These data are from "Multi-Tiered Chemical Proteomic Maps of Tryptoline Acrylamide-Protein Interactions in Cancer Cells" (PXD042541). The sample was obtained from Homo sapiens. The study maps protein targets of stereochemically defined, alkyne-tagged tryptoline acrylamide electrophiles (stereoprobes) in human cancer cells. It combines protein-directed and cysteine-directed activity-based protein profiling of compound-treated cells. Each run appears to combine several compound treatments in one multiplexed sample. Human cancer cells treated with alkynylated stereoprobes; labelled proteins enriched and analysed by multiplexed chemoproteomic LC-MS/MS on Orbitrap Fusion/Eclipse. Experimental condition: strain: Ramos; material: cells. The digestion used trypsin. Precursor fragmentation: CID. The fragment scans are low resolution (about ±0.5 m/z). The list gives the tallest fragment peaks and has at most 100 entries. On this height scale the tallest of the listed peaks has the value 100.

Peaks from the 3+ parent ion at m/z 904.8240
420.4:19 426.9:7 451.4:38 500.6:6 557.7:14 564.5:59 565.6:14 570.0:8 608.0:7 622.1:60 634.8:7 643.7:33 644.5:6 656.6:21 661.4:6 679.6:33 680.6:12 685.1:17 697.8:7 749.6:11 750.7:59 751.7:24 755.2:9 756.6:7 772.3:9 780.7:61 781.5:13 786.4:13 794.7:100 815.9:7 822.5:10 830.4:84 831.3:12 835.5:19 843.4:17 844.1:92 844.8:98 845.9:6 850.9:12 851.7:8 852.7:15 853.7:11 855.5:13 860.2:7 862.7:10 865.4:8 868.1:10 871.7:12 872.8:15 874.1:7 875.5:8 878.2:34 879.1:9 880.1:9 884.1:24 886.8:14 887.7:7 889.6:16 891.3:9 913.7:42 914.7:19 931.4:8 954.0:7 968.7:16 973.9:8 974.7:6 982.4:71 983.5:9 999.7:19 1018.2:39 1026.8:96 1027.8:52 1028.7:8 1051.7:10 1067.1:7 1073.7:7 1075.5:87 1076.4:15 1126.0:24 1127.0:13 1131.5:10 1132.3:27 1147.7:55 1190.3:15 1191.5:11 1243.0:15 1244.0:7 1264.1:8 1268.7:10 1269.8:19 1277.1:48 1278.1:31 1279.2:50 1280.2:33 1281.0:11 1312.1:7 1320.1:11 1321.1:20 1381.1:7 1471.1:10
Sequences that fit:
#1 [+304.2071]-DK[+304.2071]FNEC[+47.9847]GHVLYADIK[+304.2071] - 0.85
PTMs: a TMTpro tag on the N-terminus, a TMTpro tag on K2, trioxidation on C6 and a TMTpro tag on K15 | Formula: C102[13C]21H193N23[15N]6O36S | Matched intensity: 42% | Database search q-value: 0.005 | Protein: Heterogeneous nuclear ribonucleoprotein M (HNRNPM, P52272) | Taxon: Homo sapiens | Neutral mass: 2711.450 Da
Peaks accounted for: 451.4 is y1, 564.5 is y2, 679.6 is y3, 750.7 is y4, 913.7 is y5, 1026.8 is y6, 1126.0 is y7, 1320.1 is y9, 931.4 is y13 2+, 420.4 is b1, 852.7 is b2, 426.9 is b2 2+, 999.7 is b3, 500.6 is b3 2+, 557.7 is b4 2+, 1243.0 is b5, 622.1 is b5 2+, 697.8 is b6 2+, 794.7 is b8 2+, 844.1 is b9 2+, 982.4 is b11 2+, 755.2 is b14 3+, 565.6 is y2 iso1, 680.6 is y3 iso1, 751.7 is y4 iso1, 853.7 is b2 iso1, 914.7 is y5 iso1, 1027.8 is y6 iso1, 1127.0 is y7 iso1, 1244.0 is b5 iso1